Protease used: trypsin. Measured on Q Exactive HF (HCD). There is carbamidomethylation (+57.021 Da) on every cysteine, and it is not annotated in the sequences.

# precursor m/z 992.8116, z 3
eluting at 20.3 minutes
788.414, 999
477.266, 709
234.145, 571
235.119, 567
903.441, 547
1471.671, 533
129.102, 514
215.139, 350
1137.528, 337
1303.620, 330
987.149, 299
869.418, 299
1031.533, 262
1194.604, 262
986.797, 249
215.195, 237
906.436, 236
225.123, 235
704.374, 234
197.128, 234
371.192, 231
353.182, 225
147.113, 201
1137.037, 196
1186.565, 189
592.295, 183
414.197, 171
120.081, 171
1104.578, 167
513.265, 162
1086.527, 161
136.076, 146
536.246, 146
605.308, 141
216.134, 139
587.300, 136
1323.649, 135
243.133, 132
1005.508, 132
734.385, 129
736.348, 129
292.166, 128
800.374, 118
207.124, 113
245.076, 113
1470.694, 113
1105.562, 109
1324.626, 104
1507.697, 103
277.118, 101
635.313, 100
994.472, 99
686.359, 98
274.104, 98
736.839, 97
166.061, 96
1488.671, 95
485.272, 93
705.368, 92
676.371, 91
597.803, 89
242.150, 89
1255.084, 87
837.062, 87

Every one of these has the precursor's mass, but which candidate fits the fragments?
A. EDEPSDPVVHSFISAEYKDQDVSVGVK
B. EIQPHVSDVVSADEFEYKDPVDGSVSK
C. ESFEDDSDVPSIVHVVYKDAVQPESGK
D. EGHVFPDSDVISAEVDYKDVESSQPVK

Candidate B. Ion matches (b and y): 3 for A, 23 for B, 1 for C and 1 for D.

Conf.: confident
Ions assigned: 120.081: Imm-F, 129.102: y1-H2O, 136.076: Imm-Y, 147.113: y1, 197.128: int PV, 207.124: int PH-CO, 215.139: a2, 216.134: y2-H2O, 225.123: b2-H2O, 234.145: y2, 235.119: int PH, 242.150: int IQ, 243.133: b2, 245.076: int DE, 274.104: int SAD, 277.118: int EF, 292.166: int YK, 353.182: b3-H2O, 371.192: b3, 477.266: y5, 536.246: int PHVSD, 587.300: b5-H2O, 592.295: y6, 597.803: y11²⁺, 605.308: b5, 635.313: int PHVSDV, 686.359: b6-H2O, 704.374: b6, 788.414: y8, 800.374: y14²⁺, 869.418: y24³⁺, 903.441: y9, 906.436: b8, 986.797: precursor-H2O³⁺, 987.149: precursor-NH3³⁺, 1005.508: b9, 1031.533: y10, 1104.578: b10, 1137.037: y21²⁺, 1186.565: y22²⁺, 1194.604: y11, 1255.084: y23²⁺, 1303.620: y24²⁺, 1323.649: y12, 1470.694: y13, 1488.671: b14-H2O